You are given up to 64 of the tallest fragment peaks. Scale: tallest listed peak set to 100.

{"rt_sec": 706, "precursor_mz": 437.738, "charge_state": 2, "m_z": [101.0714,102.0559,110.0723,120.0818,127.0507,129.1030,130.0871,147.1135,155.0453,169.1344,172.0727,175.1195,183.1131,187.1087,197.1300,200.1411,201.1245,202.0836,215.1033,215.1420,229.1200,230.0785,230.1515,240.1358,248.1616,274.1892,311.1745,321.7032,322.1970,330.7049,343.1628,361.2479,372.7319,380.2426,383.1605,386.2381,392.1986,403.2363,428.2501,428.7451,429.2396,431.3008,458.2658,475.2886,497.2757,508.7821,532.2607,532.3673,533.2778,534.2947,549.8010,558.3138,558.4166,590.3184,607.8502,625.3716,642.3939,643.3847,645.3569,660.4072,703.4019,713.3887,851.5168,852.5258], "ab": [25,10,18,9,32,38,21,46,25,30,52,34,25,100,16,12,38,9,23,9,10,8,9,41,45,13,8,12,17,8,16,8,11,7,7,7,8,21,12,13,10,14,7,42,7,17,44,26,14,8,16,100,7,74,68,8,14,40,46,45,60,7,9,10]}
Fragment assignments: y1 at 147.1135; y2 at 248.1616; y3 at 361.2479; y4 at 475.2886; y5 at 590.3184; y6 at 703.4019; b2 at 172.0727; y1-H2O at 129.1030; y1-NH3 at 130.0871; y2-H2O at 230.1515; y4-NH3 at 458.2658; b2-NH3 at 155.0453; b4-NH3 at 383.1605; internal NLD at 343.1628
Best hit: GNLDNLTK, probability 0.99
Modified residues: none; Intensity explained: 29%; Bond coverage: 6 of 7; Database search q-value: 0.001; Organism: Acididesulfobacillus acetoxydans; Observed mass: 873.461 Da; Residues the ladder does not order: G1-N2

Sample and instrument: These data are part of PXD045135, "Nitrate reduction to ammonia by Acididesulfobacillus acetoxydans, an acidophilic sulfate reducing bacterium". The biological material was derived from Acididesulfobacillus acetoxydans. The protease here was trypsin. The peptide ions were fragmented by HCD; the mass spectrometer was Orbitrap Exploris 480.